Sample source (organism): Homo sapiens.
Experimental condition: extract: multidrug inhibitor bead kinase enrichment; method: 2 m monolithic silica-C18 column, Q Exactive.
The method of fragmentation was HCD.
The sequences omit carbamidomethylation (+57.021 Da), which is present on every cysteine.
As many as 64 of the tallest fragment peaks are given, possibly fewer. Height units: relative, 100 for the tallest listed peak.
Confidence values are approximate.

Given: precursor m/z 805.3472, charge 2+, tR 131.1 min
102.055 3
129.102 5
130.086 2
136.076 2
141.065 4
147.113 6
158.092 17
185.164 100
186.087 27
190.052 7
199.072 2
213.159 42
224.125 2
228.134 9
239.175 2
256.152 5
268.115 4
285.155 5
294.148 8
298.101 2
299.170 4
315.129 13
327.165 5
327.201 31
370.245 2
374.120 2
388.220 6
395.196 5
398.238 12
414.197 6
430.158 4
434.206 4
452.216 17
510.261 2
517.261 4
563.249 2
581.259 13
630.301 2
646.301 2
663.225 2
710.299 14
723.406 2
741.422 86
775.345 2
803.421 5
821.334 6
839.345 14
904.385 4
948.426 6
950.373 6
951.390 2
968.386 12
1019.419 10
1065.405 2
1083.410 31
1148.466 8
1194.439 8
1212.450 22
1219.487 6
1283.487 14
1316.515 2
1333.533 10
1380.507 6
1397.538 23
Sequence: VINAEDEEEEGTM(+15.99)K, 99%
Calculated monoisotopic mass: 1608.6825 Da
Precursor mass error: -1.6 ppm
Protein match: Serine/threonine-protein kinase 4 (STK4, Q13043)
Location: 369-382
Residues whose order the peaks leave open: V1-I2
What each peak is: 102.06 [imm(E)], 129.10 [y1-18], 130.09 [y1-17], 147.11 [y1], 158.09 [int NA-28], 185.16 [a2], 186.09 [int NA], 213.16 [b2], 228.13 [int IN], 294.15 [y2], 299.17 [int INA], 315.13 [int NAE], 327.20 [b3], 370.25 [a4], 374.12 [int EDE], 388.22 [y4-64], 395.20 [y3], 398.24 [b4], 430.16 [int NAED], 434.21 [y4-18], 452.22 [y4], 510.26 [b5-17], 517.26 [y5-64], 563.25 [y5-18], 581.26 [y5], 646.30 [y6-64], 710.30 [y6], 775.35 [y7-64], 821.33 [y7-18], 839.35 [y7], 904.39 [y8-64], 950.37 [y8-18], 968.39 [y8], 1019.42 [y9-64], 1065.41 [y9-18], 1083.41 [y9], 1194.44 [y10-18], 1212.45 [y10], 1219.49 [y11-64], 1283.49 [y11], 1333.53 [y12-64], 1380.51 [y12-17], 1397.54 [y12]